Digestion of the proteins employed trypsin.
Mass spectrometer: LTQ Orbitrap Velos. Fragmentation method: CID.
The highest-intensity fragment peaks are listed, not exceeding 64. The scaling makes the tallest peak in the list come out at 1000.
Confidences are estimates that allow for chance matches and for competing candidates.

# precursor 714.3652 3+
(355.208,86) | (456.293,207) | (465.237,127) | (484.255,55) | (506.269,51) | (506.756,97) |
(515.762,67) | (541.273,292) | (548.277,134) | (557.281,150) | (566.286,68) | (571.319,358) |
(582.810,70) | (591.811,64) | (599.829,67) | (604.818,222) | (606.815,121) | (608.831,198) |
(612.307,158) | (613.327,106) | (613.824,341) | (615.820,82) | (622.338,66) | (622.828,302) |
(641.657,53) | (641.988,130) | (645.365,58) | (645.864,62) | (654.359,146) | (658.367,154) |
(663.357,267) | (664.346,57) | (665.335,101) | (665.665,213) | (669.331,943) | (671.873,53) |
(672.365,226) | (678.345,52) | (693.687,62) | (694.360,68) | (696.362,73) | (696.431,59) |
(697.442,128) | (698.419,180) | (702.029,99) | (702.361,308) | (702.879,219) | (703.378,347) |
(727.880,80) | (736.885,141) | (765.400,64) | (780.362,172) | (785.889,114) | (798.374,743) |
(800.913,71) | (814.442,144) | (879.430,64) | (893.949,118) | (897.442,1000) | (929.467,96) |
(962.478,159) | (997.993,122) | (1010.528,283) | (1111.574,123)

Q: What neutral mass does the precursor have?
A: 2140.074 Da, calculated as (m/z − 1.00728) × 3.

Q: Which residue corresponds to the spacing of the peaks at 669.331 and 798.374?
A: The interval measures 129.043 and matches glutamate (E), residue mass 129.043.

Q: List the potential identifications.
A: RVSIDKDN(+0.98)TTIVEGAGEHAK - high

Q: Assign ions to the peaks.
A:
mz,ion
355.208,y3
456.293,b4
465.237,b8++
484.255,y4
506.756,b9-H2O++
515.762,b9++
541.273,y5
557.281,b10-H2O++
566.286,b10++
571.319,b5
606.815,y12++
612.307,y6
613.824,b11-H2O++
622.828,b11++
663.357,b12-H2O++
669.331,y7
672.365,b12++
727.880,b13-H2O++
736.885,b13++
765.400,b14++
780.362,y8-H2O
785.889,y15++
798.374,y8
800.913,b15++
814.442,b7
879.430,y9-H2O
893.949,b17++
897.442,y9
929.467,b8
962.478,b18++
997.993,b19++
1010.528,y10
1111.574,y11

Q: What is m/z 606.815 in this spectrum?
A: What appears at m/z 606.815 is y12++, namely the last 12 residues (TTIVEGAGEHAK), charge 2+.

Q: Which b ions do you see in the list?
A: b4, b5, b7, b8, b9, b10, b11, b12, b13, b14, b15, b17, b18 and b19.